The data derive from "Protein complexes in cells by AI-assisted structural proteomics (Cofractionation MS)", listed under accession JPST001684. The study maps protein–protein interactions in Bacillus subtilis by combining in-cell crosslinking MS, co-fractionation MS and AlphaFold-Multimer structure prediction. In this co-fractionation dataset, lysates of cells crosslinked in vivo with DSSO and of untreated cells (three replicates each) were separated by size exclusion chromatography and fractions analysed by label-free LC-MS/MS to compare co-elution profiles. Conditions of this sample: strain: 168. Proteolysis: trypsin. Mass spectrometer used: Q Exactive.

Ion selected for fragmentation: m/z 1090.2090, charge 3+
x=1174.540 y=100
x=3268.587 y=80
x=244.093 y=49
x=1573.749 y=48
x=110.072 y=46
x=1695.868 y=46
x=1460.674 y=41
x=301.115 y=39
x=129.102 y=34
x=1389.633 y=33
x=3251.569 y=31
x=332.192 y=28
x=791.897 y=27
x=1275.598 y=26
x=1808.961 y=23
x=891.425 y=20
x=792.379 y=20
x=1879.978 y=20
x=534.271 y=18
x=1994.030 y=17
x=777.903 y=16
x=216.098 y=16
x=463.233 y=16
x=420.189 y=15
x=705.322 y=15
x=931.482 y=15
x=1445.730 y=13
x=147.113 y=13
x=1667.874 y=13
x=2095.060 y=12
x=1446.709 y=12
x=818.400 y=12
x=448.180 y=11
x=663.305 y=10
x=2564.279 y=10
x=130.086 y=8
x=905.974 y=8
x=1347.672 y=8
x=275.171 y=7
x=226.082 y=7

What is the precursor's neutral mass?
Neutral mass: 3267.605 Da; formula: (m/z − 1.00728) × 3.

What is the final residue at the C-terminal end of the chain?
K = lysine.

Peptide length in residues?
It contains 30 residues.

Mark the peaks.
imm. H	110.072
y1-18	129.102
y1-17	130.086
y1	147.113
a2	216.098
b2-18	226.082
b2	244.093
y2	275.171
b3	301.115
y3	332.192
a4	420.189
b4	448.180
y4	463.233
y5	534.271
y6	663.305
b6	705.322
b14^2+	791.897
b7	818.400
y8	891.425
b8	931.482
y11	1174.540
y12	1275.598
y13	1389.633
b13	1445.730
y14	1460.674
y15	1573.749
a15	1667.874
b15	1695.868
b16	1808.961
b17	1879.978
b18	1994.030
b19	2095.060
y24	2564.279

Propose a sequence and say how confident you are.
NEGFKELLNTLADHLLANTPADVEEAMGQK (prob. 99%)